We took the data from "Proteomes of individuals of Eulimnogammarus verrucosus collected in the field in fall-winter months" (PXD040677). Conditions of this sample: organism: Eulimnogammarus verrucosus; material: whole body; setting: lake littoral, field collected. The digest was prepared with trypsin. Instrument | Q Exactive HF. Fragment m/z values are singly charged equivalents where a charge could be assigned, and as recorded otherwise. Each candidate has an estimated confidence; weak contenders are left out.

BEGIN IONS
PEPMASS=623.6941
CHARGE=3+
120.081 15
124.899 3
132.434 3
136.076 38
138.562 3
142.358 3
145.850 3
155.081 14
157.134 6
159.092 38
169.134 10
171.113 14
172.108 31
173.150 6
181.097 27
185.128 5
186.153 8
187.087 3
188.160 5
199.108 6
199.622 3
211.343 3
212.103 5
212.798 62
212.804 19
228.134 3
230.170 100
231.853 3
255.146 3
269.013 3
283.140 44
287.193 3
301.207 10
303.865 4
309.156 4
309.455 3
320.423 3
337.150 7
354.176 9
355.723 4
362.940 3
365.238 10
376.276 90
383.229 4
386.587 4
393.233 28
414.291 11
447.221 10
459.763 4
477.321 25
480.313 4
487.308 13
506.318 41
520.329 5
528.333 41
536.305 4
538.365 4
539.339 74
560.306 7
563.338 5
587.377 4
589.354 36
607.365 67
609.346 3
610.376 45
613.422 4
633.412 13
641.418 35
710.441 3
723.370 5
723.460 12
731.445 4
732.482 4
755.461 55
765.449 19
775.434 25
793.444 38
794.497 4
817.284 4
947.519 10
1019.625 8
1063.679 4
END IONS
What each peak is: 376.276 is y1; 539.339 is y2; 610.376 is y3; 723.460 is y4; 794.497 is y5; 393.233 is b1; 506.318 is b2; 607.365 is b3; 793.444 is b4; 947.519 is b6; 589.354 is b3-H2O; 775.434 is b4-H2O; 365.238 is a1; 765.449 is a4; 155.081 is int. PG; 157.134 is int. AL-CO; 185.128 is int. AL; 283.140 is int. PGQ; 354.176 is int. PGQA; 136.076 is immonium Y; 159.092 is immonium W; 230.170 is tag ion
Best hit: (+229.16)-YITWPGQALAYK(+229.16)
Posterior probability: 0.99
Monoisotopic mass: 1868.0602 Da
Bonds covered: 10 of 11
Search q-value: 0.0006
Measured neutral mass: 1868.060 Da